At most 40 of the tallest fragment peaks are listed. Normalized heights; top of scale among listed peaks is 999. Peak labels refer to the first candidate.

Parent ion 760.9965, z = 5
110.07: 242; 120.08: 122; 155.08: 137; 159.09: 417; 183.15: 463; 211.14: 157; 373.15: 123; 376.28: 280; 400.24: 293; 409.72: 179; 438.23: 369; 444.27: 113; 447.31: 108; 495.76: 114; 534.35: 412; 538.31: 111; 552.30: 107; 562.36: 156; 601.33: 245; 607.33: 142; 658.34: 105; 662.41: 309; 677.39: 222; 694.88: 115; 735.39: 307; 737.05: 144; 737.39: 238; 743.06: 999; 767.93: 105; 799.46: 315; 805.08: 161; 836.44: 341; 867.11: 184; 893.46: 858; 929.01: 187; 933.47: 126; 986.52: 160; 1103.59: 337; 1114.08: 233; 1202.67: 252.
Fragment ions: y1 at 376.28, y3 at 534.35, y4 at 662.41, y5 at 799.46, y5++ at 400.24, y11++ at 767.93, y14++ at 929.01, y15++ at 986.52, y18++ at 1114.08, y18+++ at 743.06, y20+++ at 805.08, y21+++ at 867.11, b2 at 444.27, b3 at 607.33, b4 at 735.39, b5 at 836.44, b6 at 893.46, b8 at 1103.59, b9 at 1202.67, internal-GP at 155.08, internal-PI-CO at 183.15, internal-PI at 211.14, internal-WGE at 373.15, H immonium at 110.07, F immonium at 120.08, W immonium at 159.09
Match: [TMT6plex]-VDYQTGPIVWGEPGTN[Deamidated]GQHAFYQLIHQGTK[TMT6plex]
Probability correct: 0.95
Chemical formula: C168[13C]8H260N42[15N]2O50; Intensity explained: 77%; Precursor neutral mass: 3799.946 Da; Order not shown by the fragments: V1-D2, P7-I8, G11-E12, P13-T15, G17-H19, A20-I25, G28-T29

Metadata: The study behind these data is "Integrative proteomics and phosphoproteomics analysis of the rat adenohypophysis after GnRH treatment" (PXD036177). Sample source (organism): Rattus norvegicus. The sample: material: adenohypophysis; multiplexed conditions: negative control and GnRH (gonadorelin) treated. enzyme=trypsin. Data were collected with HCD fragmentation on Q Exactive HF.